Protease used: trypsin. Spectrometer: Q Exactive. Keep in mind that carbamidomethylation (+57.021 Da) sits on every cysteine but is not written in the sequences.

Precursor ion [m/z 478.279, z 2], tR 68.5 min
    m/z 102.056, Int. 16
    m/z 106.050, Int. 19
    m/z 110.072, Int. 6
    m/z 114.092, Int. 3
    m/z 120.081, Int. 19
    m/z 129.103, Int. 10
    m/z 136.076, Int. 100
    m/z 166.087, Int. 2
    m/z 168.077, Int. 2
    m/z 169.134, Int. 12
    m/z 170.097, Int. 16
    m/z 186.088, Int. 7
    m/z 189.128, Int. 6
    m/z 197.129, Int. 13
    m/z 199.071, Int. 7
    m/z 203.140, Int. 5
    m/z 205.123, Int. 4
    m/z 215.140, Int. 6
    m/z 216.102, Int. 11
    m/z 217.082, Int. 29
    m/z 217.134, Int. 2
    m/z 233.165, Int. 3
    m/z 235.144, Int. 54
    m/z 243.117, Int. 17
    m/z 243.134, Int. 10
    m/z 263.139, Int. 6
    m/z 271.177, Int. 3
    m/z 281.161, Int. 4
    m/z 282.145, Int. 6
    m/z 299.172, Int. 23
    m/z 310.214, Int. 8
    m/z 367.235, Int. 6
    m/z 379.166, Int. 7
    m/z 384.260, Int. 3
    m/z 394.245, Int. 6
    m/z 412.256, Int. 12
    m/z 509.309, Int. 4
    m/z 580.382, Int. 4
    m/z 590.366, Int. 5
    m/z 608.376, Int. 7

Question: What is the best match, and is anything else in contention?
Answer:
* QGLLPVLES (high, 99%)

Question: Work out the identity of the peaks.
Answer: {"immonium E": 102.056, "y(1)": 106.050, "b(2)-H2O": 168.077, "b(2)": 186.088, "y(2)-H2O": 217.082, "a(3)": 271.177, "b(3)-H2O": 281.161, "b(3)-NH3": 282.145, "b(3)": 299.172, "int(LPV)": 310.214, "a(4)": 384.260, "b(4)-H2O": 394.245, "b(4)": 412.256, "b(5)": 509.309, "a(6)": 580.382, "b(6)-H2O": 590.366, "b(6)": 608.376}

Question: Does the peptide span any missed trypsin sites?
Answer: None present.

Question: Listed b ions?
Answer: b2, b3, b4, b5 and b6.

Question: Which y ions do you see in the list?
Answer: y1.

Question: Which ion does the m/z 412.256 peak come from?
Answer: Assignment for m/z 412.256: b(4), i.e. the first 4 residues (QGLL), charge 1+.